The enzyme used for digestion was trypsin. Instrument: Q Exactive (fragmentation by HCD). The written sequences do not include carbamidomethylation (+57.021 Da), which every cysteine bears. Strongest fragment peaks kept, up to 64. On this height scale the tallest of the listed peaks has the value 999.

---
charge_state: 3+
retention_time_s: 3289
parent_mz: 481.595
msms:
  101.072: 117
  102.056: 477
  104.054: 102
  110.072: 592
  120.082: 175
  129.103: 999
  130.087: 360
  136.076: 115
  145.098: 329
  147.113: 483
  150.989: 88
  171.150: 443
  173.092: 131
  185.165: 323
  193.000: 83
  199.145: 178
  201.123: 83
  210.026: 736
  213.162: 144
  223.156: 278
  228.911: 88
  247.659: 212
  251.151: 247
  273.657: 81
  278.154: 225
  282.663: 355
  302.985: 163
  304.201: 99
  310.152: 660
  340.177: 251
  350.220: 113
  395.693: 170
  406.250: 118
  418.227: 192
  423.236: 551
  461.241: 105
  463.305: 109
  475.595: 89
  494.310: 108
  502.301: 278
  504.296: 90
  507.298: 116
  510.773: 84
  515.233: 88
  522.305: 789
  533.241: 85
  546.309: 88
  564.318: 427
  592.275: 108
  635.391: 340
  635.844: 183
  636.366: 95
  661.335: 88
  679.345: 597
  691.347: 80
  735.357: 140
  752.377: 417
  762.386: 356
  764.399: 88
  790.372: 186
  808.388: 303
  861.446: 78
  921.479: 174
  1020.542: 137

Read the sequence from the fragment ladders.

The precursor is at m/z 481.595, its charge is 3+, and its neutral mass is 1441.763 Da.

y-ion ladder, read starting at the C-terminus, from H2O plus a proton (19.018):
y1 147.113: +128.095 = K
y2 278.154: +131.041 = M
y3 406.250: +128.096 = K
y4 507.298: +101.048 = T
y5 564.318: +57.020 = G
y6 679.345: +115.027 = D
y7 808.388: +129.043 = E
y8 921.479: +113.091 = L/I
y9 1020.542: +99.063 = V
What is left from the last y ion to MH+: 422.23 = a gap (residues unknown)

b series, reading in from the N-terminus, initial value a proton (1.007):
b2 173.092: +172.085 = maybe A + T; order not shown
b3 310.152: +137.060 = H
b4 423.236: +113.084 = L/I
b5 522.305: +99.069 = V
b6 635.391: +113.086 = L/I

These singly charged ions give only part of the sequence: <gap 172.085>HLVLEDGTKMK. Mass does not tell L from I, so L stands for either.

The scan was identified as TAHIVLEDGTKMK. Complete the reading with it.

TA weighs 172.085, for the gap of 172.085.
The whole peptide comes to 1441.760 Da, against 1441.763 measured.

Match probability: 0.99
Peak identities:
147.113 y1
278.154 y2
406.250 y3
507.298 y4
564.318 y5
282.663 y5++
679.345 y6
340.177 y6++
808.388 y7
921.479 y8
461.241 y8++
1020.542 y9
510.773 y9++
635.844 y11++
173.092 b2
310.152 b3
423.236 b4
522.305 b5
635.391 b6
129.103 y1-H2O
130.087 y1-NH3
546.309 y5-H2O
273.657 y5-H2O++
661.335 y6-H2O
790.372 y7-H2O
395.693 y7-H2O++
504.296 b5-H2O
861.446 b8-H2O
145.098 a2
494.310 a5
475.595 precursor-H2O+++
185.165 int IV-CO
213.162 int IV
223.156 int HI-CO
251.151 int HI
350.220 int HIV
463.305 int HIVL
102.056 immonium E
104.054 immonium M
110.072 immonium H